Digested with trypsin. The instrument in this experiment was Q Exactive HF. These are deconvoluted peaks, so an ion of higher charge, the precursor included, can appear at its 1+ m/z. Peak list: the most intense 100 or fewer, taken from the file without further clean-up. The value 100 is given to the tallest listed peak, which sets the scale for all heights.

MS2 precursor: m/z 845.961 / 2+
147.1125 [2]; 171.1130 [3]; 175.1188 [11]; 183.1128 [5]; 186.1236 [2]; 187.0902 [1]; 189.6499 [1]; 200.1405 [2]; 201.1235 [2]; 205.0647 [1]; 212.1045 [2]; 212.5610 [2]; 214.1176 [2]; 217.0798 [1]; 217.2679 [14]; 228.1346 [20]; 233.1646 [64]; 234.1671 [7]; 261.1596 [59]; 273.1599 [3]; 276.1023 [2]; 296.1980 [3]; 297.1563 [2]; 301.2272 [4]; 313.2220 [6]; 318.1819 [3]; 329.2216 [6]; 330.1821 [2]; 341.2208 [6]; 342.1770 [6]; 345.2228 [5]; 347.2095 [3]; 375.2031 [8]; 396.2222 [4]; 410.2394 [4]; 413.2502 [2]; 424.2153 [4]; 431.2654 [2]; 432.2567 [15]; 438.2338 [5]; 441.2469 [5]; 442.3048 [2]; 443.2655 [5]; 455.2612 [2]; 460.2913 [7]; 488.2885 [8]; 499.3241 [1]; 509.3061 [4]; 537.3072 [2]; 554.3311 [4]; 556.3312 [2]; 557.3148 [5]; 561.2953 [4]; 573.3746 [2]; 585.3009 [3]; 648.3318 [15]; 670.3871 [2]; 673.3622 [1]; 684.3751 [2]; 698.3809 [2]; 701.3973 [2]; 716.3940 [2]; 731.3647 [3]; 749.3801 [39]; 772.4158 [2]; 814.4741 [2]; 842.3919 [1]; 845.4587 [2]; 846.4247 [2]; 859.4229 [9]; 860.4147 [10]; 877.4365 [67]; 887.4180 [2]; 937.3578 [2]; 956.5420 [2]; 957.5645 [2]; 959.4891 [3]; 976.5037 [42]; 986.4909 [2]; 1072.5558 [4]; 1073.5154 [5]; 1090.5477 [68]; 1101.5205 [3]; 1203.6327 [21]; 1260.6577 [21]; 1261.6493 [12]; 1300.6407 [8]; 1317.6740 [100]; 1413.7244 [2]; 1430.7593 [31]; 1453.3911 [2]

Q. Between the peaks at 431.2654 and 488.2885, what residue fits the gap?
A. Observed difference: 57.0231. Matching residue: glycine (G). Residue mass: 57.0215.

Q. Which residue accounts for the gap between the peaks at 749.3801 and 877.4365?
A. Here the gap is 128.0564, a match for glutamine (Q) with its residue mass of 128.0586.

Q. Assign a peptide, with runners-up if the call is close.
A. LFIGGLNVQTSESGLR (near certain)

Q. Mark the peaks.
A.
m/z 171.1130: internal-IG
m/z 175.1188: y1
m/z 186.1236: internal-NV-CO
m/z 200.1405: internal-LN-CO
m/z 214.1176: internal-NV
m/z 217.0798: internal-SE
m/z 228.1346: internal-LN
m/z 233.1646: a2
m/z 234.1671: a2 isotope
m/z 261.1596: b2
m/z 318.1819: internal-FIG
m/z 341.2208: internal-IGGL
m/z 342.1770: internal-NVQ
m/z 345.2228: y3
m/z 375.2031: internal-FIGG
m/z 413.2502: b4-H2O
m/z 431.2654: b4
m/z 432.2567: y4
m/z 455.2612: internal-LNVQ
m/z 460.2913: a5
m/z 488.2885: b5
m/z 561.2953: y5
m/z 648.3318: y6
m/z 698.3809: b7-NH3
m/z 731.3647: y7-H2O
m/z 749.3801: y7
m/z 814.4741: b8
m/z 859.4229: y8-H2O
m/z 860.4147: y8-NH3
m/z 877.4365: y8
m/z 976.5037: y9
m/z 1073.5154: y10-NH3
m/z 1090.5477: y10
m/z 1203.6327: y11
m/z 1260.6577: y12
m/z 1300.6407: y13-NH3
m/z 1317.6740: y13
m/z 1413.7244: y14-NH3
m/z 1430.7593: y14

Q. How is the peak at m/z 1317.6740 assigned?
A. m/z 1317.6740 represents y13, namely the last 13 residues (GGLNVQTSESGLR), charge 1+.

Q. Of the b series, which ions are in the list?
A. b2, b4, b5 and b8.

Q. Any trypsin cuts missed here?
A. No site was missed.